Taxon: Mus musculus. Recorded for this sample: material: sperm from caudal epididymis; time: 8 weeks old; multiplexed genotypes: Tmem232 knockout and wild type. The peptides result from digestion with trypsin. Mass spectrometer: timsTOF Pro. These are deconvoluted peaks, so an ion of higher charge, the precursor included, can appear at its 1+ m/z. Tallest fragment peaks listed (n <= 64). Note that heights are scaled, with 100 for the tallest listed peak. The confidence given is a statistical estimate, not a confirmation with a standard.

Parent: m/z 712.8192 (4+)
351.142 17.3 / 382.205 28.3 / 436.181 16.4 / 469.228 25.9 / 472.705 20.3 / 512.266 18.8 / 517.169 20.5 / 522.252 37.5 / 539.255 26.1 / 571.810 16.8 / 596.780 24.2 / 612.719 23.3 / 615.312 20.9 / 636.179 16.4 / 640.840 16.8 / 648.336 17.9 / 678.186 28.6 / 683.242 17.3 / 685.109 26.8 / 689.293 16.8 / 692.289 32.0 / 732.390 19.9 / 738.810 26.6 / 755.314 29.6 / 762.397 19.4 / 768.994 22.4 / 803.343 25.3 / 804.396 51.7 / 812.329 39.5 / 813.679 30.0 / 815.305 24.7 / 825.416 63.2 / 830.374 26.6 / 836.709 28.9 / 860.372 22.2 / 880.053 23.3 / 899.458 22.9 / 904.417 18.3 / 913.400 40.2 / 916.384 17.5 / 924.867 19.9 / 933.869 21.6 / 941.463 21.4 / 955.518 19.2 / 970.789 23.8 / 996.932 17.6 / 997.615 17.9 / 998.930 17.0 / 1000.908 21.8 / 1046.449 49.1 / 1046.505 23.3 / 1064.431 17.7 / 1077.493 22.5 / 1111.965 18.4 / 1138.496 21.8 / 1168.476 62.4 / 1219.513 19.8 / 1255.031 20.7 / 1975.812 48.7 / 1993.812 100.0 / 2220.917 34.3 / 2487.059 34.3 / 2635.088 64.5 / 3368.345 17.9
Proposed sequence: LTGAAVDEVHC[+57.0215]C[+57.0215]SQWGHDFRPDYK
Match probability: 0.90
Monoisotopic mass: 2847.2493 Da; Intensity explained: 17%; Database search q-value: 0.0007; Protein match: ATP-dependent DNA helicase Q1 (Recql, Q9Z129); Residues: 213-236; Protein's organism: Mus musculus; Order not shown by the fragments: L1-V6, V9-G16, H17-D18, F19-R20, P21-K24
Peak labels: {"522.252": "y4", "539.255": "y8++", "825.416": "y6", "1046.449": "y16++", "1077.493": "y8", "1168.476": "y18++", "2220.917": "y17"}